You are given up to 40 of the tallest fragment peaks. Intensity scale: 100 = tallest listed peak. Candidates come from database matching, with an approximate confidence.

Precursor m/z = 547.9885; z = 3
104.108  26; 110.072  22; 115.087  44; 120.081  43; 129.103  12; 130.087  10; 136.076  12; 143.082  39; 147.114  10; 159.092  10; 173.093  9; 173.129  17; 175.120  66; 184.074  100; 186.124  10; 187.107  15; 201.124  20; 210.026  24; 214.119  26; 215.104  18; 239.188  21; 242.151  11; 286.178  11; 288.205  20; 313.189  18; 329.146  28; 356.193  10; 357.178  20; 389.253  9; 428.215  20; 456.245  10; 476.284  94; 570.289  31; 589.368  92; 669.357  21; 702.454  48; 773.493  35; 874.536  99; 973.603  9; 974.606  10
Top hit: AAVDVNVVTALLSTLR
Probability: 99%
Mods: none; Chemical formula: C72H128N20O23; Monoisotopic mass: 1640.9461 Da; Explained intensity: 74%; Backbone bonds with an ion: 14 of 15; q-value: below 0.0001; Taxon: Neurospora crassa; Measured neutral mass: 1640.944 Da; Order not shown by the fragments: none
Ions assigned: {"a(2)": 115.087, "b(2)": 143.082, "int TA": 173.093, "int VT-CO": 173.129, "y(1)": 175.120, "y(3)-H2O++": 186.124, "int VD-CO": 187.107, "int VT": 201.124, "int VN": 214.119, "int VD": 215.104, "b(3)": 242.151, "y(5)-H2O++": 286.178, "y(2)": 288.205, "int VNV": 313.189, "int DVN": 329.146, "b(4)": 357.178, "y(3)": 389.253, "int VDVN": 428.215, "b(5)": 456.245, "y(4)": 476.284, "b(6)": 570.289, "y(5)": 589.368, "b(7)": 669.357, "y(6)": 702.454, "y(7)": 773.493, "y(8)": 874.536, "y(9)": 973.603, "y(9) isotope": 974.606}

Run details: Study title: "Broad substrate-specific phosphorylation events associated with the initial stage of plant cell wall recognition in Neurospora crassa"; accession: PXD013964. The sample derives from Neurospora crassa. The sample: strain: FGSC 2489; genotype: wild type; medium: Vogel's salts, pre-grown on 2% sucrose; treatment: D-xylose; dose: 2 mM; time: 2 minute. The protease here was trypsin. Acquisition instrument: Q Exactive.